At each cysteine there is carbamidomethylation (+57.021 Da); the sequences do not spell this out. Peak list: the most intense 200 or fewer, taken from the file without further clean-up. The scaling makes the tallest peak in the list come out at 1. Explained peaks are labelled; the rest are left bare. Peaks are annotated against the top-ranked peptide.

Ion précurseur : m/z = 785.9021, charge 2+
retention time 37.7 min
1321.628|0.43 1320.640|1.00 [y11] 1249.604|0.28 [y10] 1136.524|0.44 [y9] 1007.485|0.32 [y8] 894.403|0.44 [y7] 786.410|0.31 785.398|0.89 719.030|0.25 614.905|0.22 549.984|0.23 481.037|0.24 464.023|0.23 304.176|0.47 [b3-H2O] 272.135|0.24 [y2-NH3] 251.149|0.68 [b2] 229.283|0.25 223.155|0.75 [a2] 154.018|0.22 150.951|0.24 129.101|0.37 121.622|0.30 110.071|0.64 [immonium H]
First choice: HLALEIGQEYQNR
Estimated probability: 0.90
Formula: C68H107N21O22
Matched intensity: 56%
Backbone bonds with an ion: 5 of 12
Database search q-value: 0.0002
Protein match: 26S proteasome regulatory subunit RPN1 (ASPBRDRAFT_128498, A0A1L9UFP5)
Observed mass: 1569.790 Da

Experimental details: The sample material stems from Aspergillus brasiliensis CBS 101740. Recorded for this sample: strain: CBS 101740; material: conidia; treatment: untreated control; dose: 0 J/cm2. Proteins were proteolysed with trypsin. The instrument used was Q Exactive HF.